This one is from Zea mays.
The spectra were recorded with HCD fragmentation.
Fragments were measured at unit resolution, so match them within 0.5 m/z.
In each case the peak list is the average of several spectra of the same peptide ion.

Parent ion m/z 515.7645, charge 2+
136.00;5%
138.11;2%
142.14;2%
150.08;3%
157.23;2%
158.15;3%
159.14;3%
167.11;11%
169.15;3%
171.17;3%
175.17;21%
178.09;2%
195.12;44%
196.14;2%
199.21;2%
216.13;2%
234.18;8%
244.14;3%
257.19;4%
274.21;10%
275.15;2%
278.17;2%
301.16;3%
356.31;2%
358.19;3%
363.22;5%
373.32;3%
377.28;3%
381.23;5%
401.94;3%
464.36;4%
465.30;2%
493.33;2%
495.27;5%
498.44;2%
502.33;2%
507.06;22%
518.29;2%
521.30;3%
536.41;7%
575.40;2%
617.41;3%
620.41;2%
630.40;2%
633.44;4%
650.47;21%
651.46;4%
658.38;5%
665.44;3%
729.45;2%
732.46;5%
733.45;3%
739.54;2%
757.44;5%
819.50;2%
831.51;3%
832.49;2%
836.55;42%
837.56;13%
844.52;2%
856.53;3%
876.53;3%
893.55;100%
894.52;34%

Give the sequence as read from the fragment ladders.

The uncharged mass of the precursor at m/z 515.7645 (2+) is 1029.514 Da.

y ladder (C-terminus first), start = water + proton (19.018):
y1 175.17: +156.15 = R
y2 274.21: +99.04 = V
y3 373.32: +99.11 = V
y4 536.41: +163.09 = Y
y5 650.47: +114.06 = N
y6 836.55: +186.08 = W
y7 893.55: +57.00 = G
Interval from the last y ion to the full peptide (MH+): 136.97 = H

Reading from the N-terminal end, the b series starts at a proton (1.007):
b2 195.12: +194.11 = possibly G + H, or P + P (order not shown)
b3 381.23: +186.11 = W
b4 495.27: +114.04 = N
b5 658.38: +163.11 = Y
b6 757.44: +99.06 = V
b7 856.53: +99.09 = V
Beyond the last b ion, up to the whole peptide (MH+, less water): 155.98 = R

The matched sequence, HGWNYVVR, has a theoretical mass of 1029.514 Da.

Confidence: 99%
Fragment assignments:
157.23: y1-H2O
158.15: y1-NH3
167.11: a2
175.17: y1
195.12: b2
257.19: y2-NH3
274.21: y2
363.22: b3-H2O
373.32: y3
381.23: b3
495.27: b4
507.06: prec-H2O++
536.41: y4
633.44: y5-NH3
650.47: y5
651.46: y5 isotope
658.38: b5
757.44: b6
819.50: y6-NH3
836.55: y6
837.56: y6 isotope
856.53: b7
876.53: y7-NH3
893.55: y7
894.52: y7 isotope